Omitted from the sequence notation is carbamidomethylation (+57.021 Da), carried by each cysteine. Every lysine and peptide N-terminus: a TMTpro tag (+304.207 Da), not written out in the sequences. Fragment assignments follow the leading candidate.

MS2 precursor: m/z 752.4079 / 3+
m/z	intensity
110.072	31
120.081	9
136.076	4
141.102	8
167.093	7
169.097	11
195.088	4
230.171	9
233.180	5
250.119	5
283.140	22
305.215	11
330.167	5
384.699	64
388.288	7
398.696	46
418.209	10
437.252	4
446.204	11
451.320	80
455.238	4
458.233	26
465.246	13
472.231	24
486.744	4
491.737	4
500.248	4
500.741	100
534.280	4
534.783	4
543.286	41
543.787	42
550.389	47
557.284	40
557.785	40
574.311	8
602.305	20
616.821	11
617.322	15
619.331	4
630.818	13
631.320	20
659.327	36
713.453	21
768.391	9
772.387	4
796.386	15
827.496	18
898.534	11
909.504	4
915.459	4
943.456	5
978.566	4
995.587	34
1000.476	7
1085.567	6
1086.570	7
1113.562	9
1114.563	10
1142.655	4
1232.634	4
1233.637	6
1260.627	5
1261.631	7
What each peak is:
y1	451.320
y2	550.389
y3	713.453
y4	827.496
y5	898.534
y6	995.587
y7	1142.655
b1	465.246
b2	602.305
b3	659.327
b3++	330.167
b4	796.386
b4++	398.696
b5	943.456
b5++	472.231
b6	1000.476
b6++	500.741
b7	1113.562
b7++	557.284
b8	1260.627
b8++	630.818
y6-NH3	978.566
b6-H2O++	491.737
a1	437.252
a2	574.311
a4	768.391
a5	915.459
a7	1085.567
a8	1232.634
int PA-CO	141.102
int HG-CO	167.093
int PA	169.097
int HG	195.088
int PAN	283.140
int PANY	446.204
int HFGL	455.238
imm. H	110.072
imm. F	120.081
imm. Y	136.076
whole tag	305.215
b7++ isotope	557.785
a7 isotope	1086.570
b7 isotope	1114.563
a8 isotope	1233.637
b8 isotope	1261.631
Sequence: CHGHFGLFPANYVK
Match confidence: 99%
Calculated mass: 2254.1967 Da; Matched intensity: 74%; Bonds covered: 13 of 13; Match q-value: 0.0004; From protein: Hematopoietic lineage cell-specific protein (HCLS1, P14317); Residues: 470-483; Order not fixed by the main ion series: none

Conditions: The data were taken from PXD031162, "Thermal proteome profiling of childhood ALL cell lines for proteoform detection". Sampled organism(s): Homo sapiens. Conditions of this sample: material: cells; health: childhood B cell precursor acute lymphoblastic leukemia; extract: soluble protein after heat treatment; fraction: 56. Peptides were produced with trypsin as the protease. The peptide ions were fragmented by HCD; the mass spectrometer was Q Exactive HF.